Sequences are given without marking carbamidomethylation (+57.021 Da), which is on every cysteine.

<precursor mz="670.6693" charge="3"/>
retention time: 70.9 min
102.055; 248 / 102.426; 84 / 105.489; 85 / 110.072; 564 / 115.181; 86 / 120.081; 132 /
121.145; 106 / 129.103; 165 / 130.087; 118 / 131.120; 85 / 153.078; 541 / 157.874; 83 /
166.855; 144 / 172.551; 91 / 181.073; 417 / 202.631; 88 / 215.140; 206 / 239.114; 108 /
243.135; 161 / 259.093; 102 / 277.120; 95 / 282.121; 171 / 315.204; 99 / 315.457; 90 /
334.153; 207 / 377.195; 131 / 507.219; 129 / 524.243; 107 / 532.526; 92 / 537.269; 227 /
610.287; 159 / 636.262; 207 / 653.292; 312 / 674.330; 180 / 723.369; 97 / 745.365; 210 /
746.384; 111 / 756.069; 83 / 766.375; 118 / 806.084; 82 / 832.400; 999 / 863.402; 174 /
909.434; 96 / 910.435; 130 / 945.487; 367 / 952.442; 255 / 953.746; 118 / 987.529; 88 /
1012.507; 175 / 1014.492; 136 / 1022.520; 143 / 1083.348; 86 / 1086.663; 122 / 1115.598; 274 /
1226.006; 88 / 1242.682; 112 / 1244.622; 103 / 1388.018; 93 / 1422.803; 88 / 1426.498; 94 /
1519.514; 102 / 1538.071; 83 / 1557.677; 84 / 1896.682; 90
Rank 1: [+43.0058]-HTIEEIEGLISAHDQFK
Match confidence: 0.99
Could also be: n/a
Formula: C88H136N24O30; Mass error: +0.3 ppm; Explained intensity: 57%; Bond coverage: 12 of 16; Protein match: Alpha-actinin-4 (ACTN4, O43707); Residues: 558-574; Taxon: Homo sapiens; Precursor neutral mass: 2008.986 Da; Residues whose order the peaks leave open: I3-E4, D14-K17
Assignments: 832.400 [y7], 110.072 [imm(H)], 153.078 [a1], 181.073 [b1], 945.487 [y8], 653.292 [b5], 1115.598 [y10], 952.442 [b8], 102.055 [imm(E)], 537.269 [y4], 745.365 [y6], 215.140 [internal TI], 674.330 [y5], 282.121 [b2], 129.103 [y1-H2O], 243.135 [internal IE], 120.081 [imm(F)], 377.195 [b3-H2O], 130.087 [y1-NH3], 766.375 [b6], 524.243 [b4], 1244.622 [y11], 259.093 [internal EE]

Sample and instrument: Taxon: Homo sapiens. The sample: clinical group: histologically normal; time: adult; material: monocytes; extract: basic reversed-phase peptide fractionation; method: basic reversed-phase fractionation, LTQ Orbitrap Velos; fraction: 09. Acquired with HCD fragmentation.